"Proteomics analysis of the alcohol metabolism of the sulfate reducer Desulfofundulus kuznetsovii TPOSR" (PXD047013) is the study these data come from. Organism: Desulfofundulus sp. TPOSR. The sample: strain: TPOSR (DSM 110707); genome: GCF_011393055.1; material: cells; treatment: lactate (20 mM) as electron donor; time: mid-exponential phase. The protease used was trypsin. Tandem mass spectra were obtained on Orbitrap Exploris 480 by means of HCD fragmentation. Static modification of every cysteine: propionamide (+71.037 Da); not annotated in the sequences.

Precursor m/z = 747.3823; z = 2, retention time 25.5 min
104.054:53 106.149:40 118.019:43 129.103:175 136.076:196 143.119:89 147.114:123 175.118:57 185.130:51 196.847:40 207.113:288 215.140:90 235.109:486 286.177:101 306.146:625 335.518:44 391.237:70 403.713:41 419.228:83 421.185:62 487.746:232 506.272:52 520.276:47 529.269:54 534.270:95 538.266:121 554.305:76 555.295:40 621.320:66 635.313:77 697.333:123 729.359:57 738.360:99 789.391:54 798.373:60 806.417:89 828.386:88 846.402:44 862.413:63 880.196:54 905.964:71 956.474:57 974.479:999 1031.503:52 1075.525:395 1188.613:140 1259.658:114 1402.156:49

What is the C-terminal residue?
Lysine (K)

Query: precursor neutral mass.
The value is 1492.750 Da, the product of (m/z − 1.00728) and 2.

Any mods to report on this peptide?
No reportable modification.

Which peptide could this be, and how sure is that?
AYALTPEGHLYMK (prob. 0.99)

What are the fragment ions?
147.11 y1+; 554.31 y4+; 974.48 y8+; 487.75 y8++; 1075.53 y9+; 538.27 y9++; 1188.61 y10+; 1259.66 y11+; 235.11 b2+; 306.15 b3+; 419.23 b4+; 520.28 b5+; 129.10 y1-H2O+; 956.47 y8-H2O+; 529.27 y9-H2O++; 621.32 y11-H2O++; 207.11 a2+; 391.24 a4+; 738.36 precursor-H2O++; 185.13 internal AL; 215.14 internal LT; 286.18 internal ALT; 421.19 internal PEGH; 534.27 internal PEGHL; 697.33 internal PEGHLY; 104.05 imm(M); 136.08 imm(Y)

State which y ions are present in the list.
y1, y4, y8, y9, y10 and y11.

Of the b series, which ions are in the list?
b2, b3, b4 and b5.

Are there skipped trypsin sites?
No, none.

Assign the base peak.
At m/z 974.479 the ion is y8+, which denotes the last 8 residues (PEGHLYMK), charge 1+.